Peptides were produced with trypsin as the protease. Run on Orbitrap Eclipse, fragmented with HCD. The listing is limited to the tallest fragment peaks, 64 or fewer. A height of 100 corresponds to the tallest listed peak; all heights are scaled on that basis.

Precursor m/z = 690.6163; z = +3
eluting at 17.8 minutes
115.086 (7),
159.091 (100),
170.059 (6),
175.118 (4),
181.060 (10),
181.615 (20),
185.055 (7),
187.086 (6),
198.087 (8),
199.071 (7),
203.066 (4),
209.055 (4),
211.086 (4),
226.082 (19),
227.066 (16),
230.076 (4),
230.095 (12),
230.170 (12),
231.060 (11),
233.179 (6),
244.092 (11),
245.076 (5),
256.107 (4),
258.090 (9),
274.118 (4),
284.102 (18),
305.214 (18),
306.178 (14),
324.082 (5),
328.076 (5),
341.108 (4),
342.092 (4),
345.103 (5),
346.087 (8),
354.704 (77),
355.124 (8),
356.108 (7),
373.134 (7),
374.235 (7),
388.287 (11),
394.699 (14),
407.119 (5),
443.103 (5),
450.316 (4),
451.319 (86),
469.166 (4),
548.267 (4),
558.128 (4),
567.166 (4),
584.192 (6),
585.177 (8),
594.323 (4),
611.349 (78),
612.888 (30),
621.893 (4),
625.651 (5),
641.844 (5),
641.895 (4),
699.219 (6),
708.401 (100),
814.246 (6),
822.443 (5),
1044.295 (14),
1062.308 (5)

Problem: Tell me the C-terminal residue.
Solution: That is lysine (K).

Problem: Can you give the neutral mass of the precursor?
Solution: 2068.827 Da, calculated as (m/z − 1.00728) × 3.

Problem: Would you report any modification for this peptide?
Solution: Yes, it carries carbamidomethylation on C13 and a TMTpro tag on K14.

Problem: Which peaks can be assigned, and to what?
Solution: y1 at 451.32; y2 at 611.35; y2^2 at 306.18; y3 at 708.40; y3^2 at 354.70; y4 at 822.44; b2 at 244.09; b3 at 373.13; b9 at 1062.31; y2-NH3 at 594.32; b2-H2O at 226.08; b2-NH3 at 227.07; b3-H2O at 355.12; b3-NH3 at 356.11; b4-H2O at 469.17; b5-H2O at 584.19; b5-NH3 at 585.18; b6-H2O at 699.22; b7-H2O at 814.25; b9-H2O at 1044.30; int. DD-CO at 203.07; int. ND at 230.08; int. PC[+57.0215]-CO at 230.10; int. DD at 231.06; int. DE at 245.08; int. PC[+57.0215] at 258.09; int. NDD at 345.10; int. DDD at 346.09; imm(W) at 159.09; whole tag at 305.21

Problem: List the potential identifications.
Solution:
  QDENDDDDDWNPC[+57.0215]K[+304.2071], probability 99%

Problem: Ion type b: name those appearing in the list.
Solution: b2, b3 and b9.

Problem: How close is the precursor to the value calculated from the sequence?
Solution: Calc. m/z 690.6153, error +1.4 ppm.